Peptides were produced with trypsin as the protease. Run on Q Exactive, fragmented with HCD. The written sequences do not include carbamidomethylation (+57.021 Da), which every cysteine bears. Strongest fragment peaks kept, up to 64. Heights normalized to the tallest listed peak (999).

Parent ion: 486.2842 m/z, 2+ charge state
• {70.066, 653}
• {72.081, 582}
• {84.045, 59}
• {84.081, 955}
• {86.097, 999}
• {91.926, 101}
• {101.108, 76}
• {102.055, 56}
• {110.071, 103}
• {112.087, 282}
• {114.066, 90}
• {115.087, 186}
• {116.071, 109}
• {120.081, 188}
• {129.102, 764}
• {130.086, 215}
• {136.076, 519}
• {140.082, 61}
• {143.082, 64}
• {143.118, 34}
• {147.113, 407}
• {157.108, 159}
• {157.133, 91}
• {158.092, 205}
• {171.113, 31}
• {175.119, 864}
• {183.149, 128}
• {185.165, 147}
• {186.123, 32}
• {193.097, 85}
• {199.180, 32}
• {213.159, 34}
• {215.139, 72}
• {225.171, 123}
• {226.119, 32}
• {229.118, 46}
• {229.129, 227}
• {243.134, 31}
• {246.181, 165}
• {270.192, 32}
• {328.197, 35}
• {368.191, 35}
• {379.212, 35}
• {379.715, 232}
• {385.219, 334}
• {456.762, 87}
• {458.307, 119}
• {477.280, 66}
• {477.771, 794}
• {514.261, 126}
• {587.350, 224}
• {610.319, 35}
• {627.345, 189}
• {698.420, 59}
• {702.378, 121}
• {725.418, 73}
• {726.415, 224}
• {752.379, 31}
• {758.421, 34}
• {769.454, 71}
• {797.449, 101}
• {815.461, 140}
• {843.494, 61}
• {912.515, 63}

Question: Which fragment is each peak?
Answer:
* 175.119 = y1
* 458.307 = y4
* 587.350 = y5
* 702.378 = y6
* 815.461 = y7
* 270.192 = b2
* 385.219 = b3
* 514.261 = b4
* 627.345 = b5
* 726.415 = b6
* 797.449 = b7
* 157.108 = y1-H2O
* 158.092 = y1-NH3
* 229.129 = y2-NH3
* 328.197 = y3-NH3
* 368.191 = b3-NH3
* 610.319 = b5-NH3
* 698.420 = a6
* 769.454 = a7
* 477.280 = parent-H2O++
* 477.771 = parent-NH3++
* 143.118 = VA-CO internal
* 171.113 = VA internal
* 185.165 = IV-CO internal
* 213.159 = IV internal
* 215.139 = EI-CO internal
* 229.118 = LD internal
* 243.134 = EI internal
* 72.081 = imm V
* 84.045 = imm E-H2O
* 86.097 = imm L/I
* 102.055 = imm E
* 112.087 = imm R-NH3

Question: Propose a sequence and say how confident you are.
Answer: RLDEIVAR, 99%

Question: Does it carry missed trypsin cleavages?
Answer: missed=1; after R1.

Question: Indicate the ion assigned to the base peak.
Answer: m/z 86.097 = imm L/I; the immonium ion of leucine or isoleucine.

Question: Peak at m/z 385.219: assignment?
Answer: Identity of m/z 385.219: b3 - the first 3 residues (RLD), charge 1+.

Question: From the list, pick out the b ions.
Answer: b2, b3, b4, b5, b6 and b7.